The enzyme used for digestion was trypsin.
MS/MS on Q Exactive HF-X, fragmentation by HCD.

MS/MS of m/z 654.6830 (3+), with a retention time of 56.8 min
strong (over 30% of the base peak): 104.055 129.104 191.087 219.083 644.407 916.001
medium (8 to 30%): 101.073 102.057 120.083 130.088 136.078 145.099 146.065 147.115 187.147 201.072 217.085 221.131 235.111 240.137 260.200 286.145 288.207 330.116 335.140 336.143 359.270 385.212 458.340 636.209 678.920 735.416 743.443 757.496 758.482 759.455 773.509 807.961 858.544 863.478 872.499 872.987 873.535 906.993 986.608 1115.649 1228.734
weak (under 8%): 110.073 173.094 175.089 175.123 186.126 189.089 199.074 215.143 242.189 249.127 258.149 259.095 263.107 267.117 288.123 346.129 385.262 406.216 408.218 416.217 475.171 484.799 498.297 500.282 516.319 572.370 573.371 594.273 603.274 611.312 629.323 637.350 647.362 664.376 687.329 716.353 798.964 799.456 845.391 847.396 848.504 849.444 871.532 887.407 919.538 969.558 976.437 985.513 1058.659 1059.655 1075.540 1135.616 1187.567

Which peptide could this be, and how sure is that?
MSEEEKLEQTIGEVVIK
Estimated probability: 99%

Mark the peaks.
104.055 imm. M, 644.407 y6, 916.001 y16++, 191.087 a2, 219.083 b2, 129.104 y1-H2O, 147.115 y1, 260.200 y2, 757.496 y7, 858.544 y8, 359.270 y3, 102.057 imm. E, 217.085 internal SE, 1115.649 y10, 330.116 b3-H2O, 1228.734 y11, 130.088 y1-NH3, 458.340 y4, 863.478 y15-H2O++, 906.993 y16-H2O++, 201.072 b2-H2O, 986.608 y9, 743.443 y13++, 678.920 y12++, 286.145 internal GEV, 807.961 y14++, 385.212 internal GEVV, 240.137 internal EK-H2O, 187.147 internal TI-CO, 101.073 imm. Q, 976.437 b8, 799.456 y14-NH3++, 346.129 internal SEE, 475.171 internal SEEE, 798.964 y14-H2O++, 189.089 internal SE-CO, 594.273 b10-H2O++, 259.095 internal EE, 215.143 internal TI, 484.799 y9-H2O++, 603.274 b10++, 500.282 internal EEKL, 199.074 internal SE-H2O, 242.189 y2-H2O, 847.396 b7, 258.149 internal EK